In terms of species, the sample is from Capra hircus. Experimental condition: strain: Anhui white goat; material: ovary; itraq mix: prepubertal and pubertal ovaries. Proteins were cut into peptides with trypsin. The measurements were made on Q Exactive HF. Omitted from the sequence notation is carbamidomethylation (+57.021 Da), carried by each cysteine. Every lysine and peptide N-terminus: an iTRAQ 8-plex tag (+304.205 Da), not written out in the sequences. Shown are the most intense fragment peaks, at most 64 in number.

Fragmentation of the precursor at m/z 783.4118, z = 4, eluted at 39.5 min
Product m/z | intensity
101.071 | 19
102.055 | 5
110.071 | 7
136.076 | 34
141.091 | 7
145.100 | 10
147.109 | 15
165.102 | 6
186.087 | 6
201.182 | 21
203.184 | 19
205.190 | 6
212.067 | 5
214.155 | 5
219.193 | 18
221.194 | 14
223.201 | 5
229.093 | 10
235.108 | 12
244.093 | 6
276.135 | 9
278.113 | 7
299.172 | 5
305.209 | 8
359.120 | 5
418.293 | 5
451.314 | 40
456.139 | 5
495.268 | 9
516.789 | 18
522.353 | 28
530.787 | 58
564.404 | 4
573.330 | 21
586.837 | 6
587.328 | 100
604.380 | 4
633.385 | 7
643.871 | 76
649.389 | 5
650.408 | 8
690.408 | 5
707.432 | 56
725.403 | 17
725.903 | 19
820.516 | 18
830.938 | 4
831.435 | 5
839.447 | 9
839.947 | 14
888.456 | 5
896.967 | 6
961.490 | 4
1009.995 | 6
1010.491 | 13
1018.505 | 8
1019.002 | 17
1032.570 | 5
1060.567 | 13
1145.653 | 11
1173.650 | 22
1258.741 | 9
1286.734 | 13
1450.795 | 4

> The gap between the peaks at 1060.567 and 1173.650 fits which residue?
Spacing 113.083 -> leucine or isoleucine (L/I), residue mass 113.084.

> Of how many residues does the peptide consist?
The peptide has 22 residues.

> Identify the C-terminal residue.
Lysine, i.e. K.

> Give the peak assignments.
101.071 immonium Q; 102.055 immonium E; 136.076 immonium Y; 186.087 internal NA; 229.093 internal NN; 244.093 internal EN; 276.135 internal FQ; 278.113 internal YN; 299.172 internal NAI; 305.209 intact tag; 359.120 internal NED; 451.314 y1+; 495.268 b6++; 522.353 y2+; 530.787 b7++; 587.328 b8++; 633.385 y3-NH3+; 643.871 b9++; 649.389 b3+; 650.408 y3+; 690.408 y4-NH3+; 707.432 y4+; 725.403 b10++; 725.903 b10++ isotope; 820.516 y5+; 830.938 b12-NH3++; 831.435 b12-NH3++ isotope; 839.447 b12++; 839.947 b12++ isotope; 1009.995 b15-NH3++; 1010.491 b15-NH3++ isotope; 1018.505 b15++; 1019.002 b15++ isotope; 1032.570 a7+; 1060.567 b7+; 1145.653 a8+; 1173.650 b8+; 1258.741 a9+; 1286.734 b9+

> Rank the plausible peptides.
TSRPENAIIYNNNEDFQIGQAK
Estimated confidence: confident

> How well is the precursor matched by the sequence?
From the calculated m/z, 783.4149, an error of -3.9 ppm follows.